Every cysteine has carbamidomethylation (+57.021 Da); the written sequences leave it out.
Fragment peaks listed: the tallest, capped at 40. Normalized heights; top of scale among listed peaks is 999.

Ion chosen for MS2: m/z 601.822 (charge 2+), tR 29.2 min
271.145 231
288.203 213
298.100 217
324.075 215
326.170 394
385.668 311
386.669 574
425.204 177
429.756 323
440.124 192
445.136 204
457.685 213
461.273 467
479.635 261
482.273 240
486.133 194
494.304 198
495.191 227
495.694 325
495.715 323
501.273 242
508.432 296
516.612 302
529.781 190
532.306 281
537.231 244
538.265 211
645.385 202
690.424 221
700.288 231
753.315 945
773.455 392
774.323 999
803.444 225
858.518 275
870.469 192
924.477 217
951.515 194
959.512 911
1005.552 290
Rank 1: GSVADGAIAAGVSK
Reliability: highly likely, 90%
Organism: Bos taurus | Observed mass: 1201.629 Da
Ion assignments:
271.145 231 ?
288.203 213 ?
298.100 217 ?
324.075 215 ?
326.170 394 ?
385.668 311 ?
386.669 574 ?
425.204 177 ?
429.756 323 ?
440.124 192 ?
445.136 204 ?
457.685 213 ?
461.273 467 y5
479.635 261 ?
482.273 240 ?
486.133 194 ?
494.304 198 ?
495.191 227 ?
495.694 325 ?
495.715 323 ?
501.273 242 ?
508.432 296 ?
516.612 302 ?
529.781 190 ?
532.306 281 y6
537.231 244 ?
538.265 211 ?
645.385 202 y7
690.424 221 ?
700.288 231 ?
753.315 945 ?
773.455 392 y9
774.323 999 ?
803.444 225 ?
858.518 275 ?
870.469 192 y10-18
924.477 217 ?
951.515 194 ?
959.512 911 y11
1005.552 290 ?

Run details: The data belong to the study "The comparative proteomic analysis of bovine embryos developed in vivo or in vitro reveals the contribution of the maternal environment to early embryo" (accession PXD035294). The sample derives from Bos taurus. Conditions of this sample: material: pool of 4 embryos; time: 8-12 cell stage. The digestion used trypsin. Data were collected on timsTOF.